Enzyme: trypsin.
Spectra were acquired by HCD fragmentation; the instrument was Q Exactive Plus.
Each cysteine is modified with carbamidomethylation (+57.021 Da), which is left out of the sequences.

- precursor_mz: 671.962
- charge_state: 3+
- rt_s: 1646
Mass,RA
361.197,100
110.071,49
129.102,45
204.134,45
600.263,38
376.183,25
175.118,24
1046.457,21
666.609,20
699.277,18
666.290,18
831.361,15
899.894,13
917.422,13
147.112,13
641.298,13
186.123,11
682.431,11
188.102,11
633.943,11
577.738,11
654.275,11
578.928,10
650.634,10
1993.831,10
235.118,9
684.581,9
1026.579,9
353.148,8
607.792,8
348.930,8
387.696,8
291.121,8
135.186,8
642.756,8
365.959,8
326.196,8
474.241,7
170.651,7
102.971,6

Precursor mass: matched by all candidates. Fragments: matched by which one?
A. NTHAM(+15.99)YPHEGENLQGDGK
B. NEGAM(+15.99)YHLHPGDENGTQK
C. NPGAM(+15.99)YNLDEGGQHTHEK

A (NTHAM(+15.99)YPHEGENLQGDGK).

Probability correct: 99%
Matched peaks:
y1 +K	147.11
y2 +G	204.13
y4 +GD	376.18
y9	917.42
y10 +E	1046.46
y16^2	899.89
y16^3	600.26
y17^3 +T	633.94
b7	831.36
b10^2 +HEG	577.74
b12^2 +EN	699.28
y1-H2O	129.10
y2-H2O	186.12
a2	188.10
precursor-NH3^3	666.29
imm H	110.07